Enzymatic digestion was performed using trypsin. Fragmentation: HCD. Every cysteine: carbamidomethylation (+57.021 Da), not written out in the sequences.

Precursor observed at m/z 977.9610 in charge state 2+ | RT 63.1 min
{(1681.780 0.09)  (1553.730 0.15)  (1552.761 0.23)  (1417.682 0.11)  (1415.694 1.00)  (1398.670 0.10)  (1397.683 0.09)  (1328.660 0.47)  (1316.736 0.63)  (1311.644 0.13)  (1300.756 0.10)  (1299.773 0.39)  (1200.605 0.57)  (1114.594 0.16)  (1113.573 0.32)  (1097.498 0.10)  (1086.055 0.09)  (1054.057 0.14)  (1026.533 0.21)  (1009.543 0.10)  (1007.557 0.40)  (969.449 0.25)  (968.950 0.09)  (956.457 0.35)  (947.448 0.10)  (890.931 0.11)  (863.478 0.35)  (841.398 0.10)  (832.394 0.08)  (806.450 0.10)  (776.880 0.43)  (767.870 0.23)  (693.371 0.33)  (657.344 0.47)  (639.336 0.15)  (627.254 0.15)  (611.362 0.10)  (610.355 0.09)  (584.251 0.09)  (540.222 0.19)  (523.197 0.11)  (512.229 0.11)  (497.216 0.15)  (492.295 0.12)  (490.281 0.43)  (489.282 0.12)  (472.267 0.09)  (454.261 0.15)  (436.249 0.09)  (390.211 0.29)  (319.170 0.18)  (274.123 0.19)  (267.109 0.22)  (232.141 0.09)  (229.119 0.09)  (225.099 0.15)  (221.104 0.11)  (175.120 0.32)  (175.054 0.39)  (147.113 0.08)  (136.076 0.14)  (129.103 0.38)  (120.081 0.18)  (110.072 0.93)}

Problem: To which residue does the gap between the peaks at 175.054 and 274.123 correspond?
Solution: The difference is 99.069, which corresponds to valine (V), residue mass 99.068.

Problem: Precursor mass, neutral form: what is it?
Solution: 1953.907 Da, found by subtracting 1.00728 from the m/z and multiplying the difference by 2.

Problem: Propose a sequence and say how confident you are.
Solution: (carb)-MVEHSQSSYGLGFVASGR (almost certain, 99%)

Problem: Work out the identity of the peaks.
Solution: {"imm(H)": 110.072, "imm(F)": 120.081, "imm(Y)": 136.076, "b(1)": 175.054, "y(1)": 175.120, "int HS": 225.099, "int VE": 229.119, "y(2)": 232.141, "int EH": 267.109, "b(2)": 274.123, "y(3)": 319.170, "y(4)": 390.211, "y(5)": 489.282, "a(4)": 512.229, "b(4)": 540.222, "b(5)": 627.254, "y(7)": 693.371, "y(15)-H2O²⁺": 767.870, "y(15)²⁺": 776.880, "y(8)": 806.450, "y(16)-H2O²⁺": 832.394, "y(16)²⁺": 841.398, "y(9)": 863.478, "y(17)²⁺": 890.931, "parent-H2O²⁺": 968.950, "parent-NH3²⁺": 969.449, "y(10)": 1026.533, "y(11)": 1113.573, "y(12)": 1200.605, "y(13)-NH3": 1311.644, "y(13)": 1328.660, "y(14)-H2O": 1397.683, "y(14)-NH3": 1398.670, "y(14)": 1415.694, "y(15)": 1552.761, "y(16)": 1681.780}

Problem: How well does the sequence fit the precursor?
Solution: Against the calculated m/z of 977.9574, the error is +3.6 ppm.

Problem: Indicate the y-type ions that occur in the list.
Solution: y1, y2, y3, y4, y5, y7, y8, y9, y10, y11, y12, y13, y14, y15, y16 and y17.

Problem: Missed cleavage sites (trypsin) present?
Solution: None were missed.